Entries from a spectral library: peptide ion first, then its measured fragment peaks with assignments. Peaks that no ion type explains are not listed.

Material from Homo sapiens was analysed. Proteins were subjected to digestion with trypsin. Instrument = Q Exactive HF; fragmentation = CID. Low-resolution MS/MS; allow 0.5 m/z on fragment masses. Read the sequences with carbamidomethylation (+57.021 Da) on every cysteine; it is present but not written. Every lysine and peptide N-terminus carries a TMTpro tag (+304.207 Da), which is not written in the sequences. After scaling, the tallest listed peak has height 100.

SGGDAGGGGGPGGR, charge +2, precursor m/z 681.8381
369.2|3 y4-NH3
386.2|3 y4
392.3|7 b1
426.2|2 y5-NH3
443.3|3 y5
500.2|4 y6
506.2|2 b3
557.3|4 y7
614.3|3 y8
615.4|1 y8 iso1
621.3|90 b4
622.2|8 b4 iso1
671.2|6 y9
672.2|3 y9 iso1
672.9|19 precursor-H2O 2+
692.4|3 b5
742.3|100 y10
743.3|16 y10 iso1
749.3|5 b6
806.2|4 b7
807.4|1 b7 iso1
839.4|3 y11-H2O
857.4|3 y11
863.5|7 b8
914.4|2 y12
920.4|7 b9
971.4|13 y13
972.4|4 y13 iso1
977.4|15 b10
978.4|1 b10 iso1
1131.5|3 b12
1188.6|4 b13
1189.4|2 b13 iso1
Reliability: 99%